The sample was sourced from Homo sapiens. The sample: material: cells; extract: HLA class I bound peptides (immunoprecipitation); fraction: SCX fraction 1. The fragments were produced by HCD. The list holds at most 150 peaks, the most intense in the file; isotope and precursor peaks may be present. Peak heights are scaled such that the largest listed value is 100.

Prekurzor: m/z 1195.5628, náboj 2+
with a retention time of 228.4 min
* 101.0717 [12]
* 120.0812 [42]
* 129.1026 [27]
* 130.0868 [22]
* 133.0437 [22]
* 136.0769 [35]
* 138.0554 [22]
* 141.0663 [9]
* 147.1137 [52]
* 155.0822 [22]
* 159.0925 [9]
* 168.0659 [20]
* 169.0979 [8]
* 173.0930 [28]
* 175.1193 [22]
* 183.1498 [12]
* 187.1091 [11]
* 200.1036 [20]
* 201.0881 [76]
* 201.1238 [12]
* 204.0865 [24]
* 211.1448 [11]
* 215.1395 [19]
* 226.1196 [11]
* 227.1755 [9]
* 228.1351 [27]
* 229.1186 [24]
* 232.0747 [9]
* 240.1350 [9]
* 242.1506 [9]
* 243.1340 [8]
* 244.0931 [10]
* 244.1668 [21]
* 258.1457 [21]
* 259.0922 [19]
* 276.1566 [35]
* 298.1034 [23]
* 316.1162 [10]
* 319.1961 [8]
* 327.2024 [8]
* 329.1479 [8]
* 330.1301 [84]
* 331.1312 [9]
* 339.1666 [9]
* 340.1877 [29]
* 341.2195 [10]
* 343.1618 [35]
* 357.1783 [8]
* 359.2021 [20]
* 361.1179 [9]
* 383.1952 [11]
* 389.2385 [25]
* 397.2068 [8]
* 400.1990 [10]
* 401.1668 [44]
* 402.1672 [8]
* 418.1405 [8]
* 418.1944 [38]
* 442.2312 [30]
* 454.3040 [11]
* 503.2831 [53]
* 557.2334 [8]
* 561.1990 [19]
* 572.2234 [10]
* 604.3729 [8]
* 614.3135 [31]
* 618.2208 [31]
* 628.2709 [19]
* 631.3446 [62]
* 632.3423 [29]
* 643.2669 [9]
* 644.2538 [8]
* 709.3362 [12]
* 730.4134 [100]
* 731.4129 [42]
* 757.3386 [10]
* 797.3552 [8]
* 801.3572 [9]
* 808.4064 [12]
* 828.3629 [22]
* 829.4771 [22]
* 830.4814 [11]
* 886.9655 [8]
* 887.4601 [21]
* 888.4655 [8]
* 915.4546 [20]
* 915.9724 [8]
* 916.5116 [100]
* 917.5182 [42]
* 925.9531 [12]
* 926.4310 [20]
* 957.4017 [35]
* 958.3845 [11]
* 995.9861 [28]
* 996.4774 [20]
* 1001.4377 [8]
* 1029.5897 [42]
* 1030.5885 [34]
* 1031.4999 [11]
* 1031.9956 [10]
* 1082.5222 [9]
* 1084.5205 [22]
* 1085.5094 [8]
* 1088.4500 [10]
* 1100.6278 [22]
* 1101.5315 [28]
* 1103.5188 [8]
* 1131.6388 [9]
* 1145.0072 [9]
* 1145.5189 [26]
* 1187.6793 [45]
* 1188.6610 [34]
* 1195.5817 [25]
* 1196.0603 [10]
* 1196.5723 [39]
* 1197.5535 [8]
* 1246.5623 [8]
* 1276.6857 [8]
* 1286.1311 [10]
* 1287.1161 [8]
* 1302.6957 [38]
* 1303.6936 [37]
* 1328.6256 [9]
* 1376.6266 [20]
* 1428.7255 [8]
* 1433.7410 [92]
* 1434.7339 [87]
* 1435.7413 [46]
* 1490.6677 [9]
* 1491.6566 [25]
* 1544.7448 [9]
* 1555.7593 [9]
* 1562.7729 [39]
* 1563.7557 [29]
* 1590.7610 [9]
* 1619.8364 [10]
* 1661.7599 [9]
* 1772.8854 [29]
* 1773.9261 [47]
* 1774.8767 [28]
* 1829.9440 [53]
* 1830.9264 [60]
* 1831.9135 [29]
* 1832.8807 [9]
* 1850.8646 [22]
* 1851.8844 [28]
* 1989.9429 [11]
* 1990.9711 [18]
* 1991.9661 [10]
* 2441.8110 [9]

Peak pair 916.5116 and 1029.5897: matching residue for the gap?
A residue mass of 113.0841, that of leucine or isoleucine (L/I), matches the observed gap of 113.0781.

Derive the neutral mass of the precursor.
2389.111 Da, from (m/z − 1.00728) × 2.

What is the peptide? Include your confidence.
{"AQ(deam)EAC(cam)GPLEMDSALSVVQNLEK": "confident, 99%"}

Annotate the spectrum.
imm(Q) 101.0717; y1-H2O 129.1026; y1-NH3 130.0868; imm(C(cam)) 133.0437; y1 147.1137; internal-GP 155.0822; internal-SV-H2O 169.0979; a2 173.0930; internal-PL-CO 183.1498; internal-SV 187.1091; b2 201.0881; internal-LS 201.1238; internal-PL 211.1448; internal-LE-CO 215.1395; internal-VQ 228.1351; internal-AC(cam) 232.0747; internal-LE 243.1340; y2-H2O 258.1457; internal-Q(deam)E 259.0922; y2 276.1566; internal-VVQ 327.2024; b3 330.1301; b3 iso1 331.1312; internal-NLE-H2O 339.1666; internal-PLE 340.1877; internal-NLE 357.1783; internal-EAC(cam) 361.1179; y3 389.2385; internal-GPLE 397.2068; b4 401.1668; b4 iso1 402.1672; internal-EAC(cam)G 418.1405; y4 503.2831; b5 561.1990; y5-NH3 614.3135; b6 618.2208; y5 631.3446; y5 iso1 632.3423; y6 730.4134; y6 iso1 731.4129; b8 828.3629; y7 829.4771; y7 iso1 830.4814; y16(2+) 886.9655; y17(2+) 915.4546; y8 916.5116; y8 iso1 917.5182; b9 957.4017; y9 1029.5897; y9 iso1 1030.5885; b10 1088.4500; y10 1100.6278; y11 1187.6793; y12 1302.6957; y12 iso1 1303.6936; y13 1433.7410; y13 iso1 1434.7339; y13 iso2 1435.7413; y14-H2O 1544.7448; y14 1562.7729; y16 1772.8854; y17 1829.9440; y18 1989.9429

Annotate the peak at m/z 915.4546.
The ion observed at m/z 915.4546 is y17(2+). It represents the last 17 residues (GPLEMDSALSVVQNLEK), charge 2+.

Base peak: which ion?
At m/z 730.4134: y6, corresponding to the last 6 residues (VQNLEK), charge 1+.

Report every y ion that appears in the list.
y1, y2, y3, y4, y5, y6, y7, y8, y9, y10, y11, y12, y13, y14, y16, y17 and y18.

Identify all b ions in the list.
b2, b3, b4, b5, b6, b8, b9 and b10.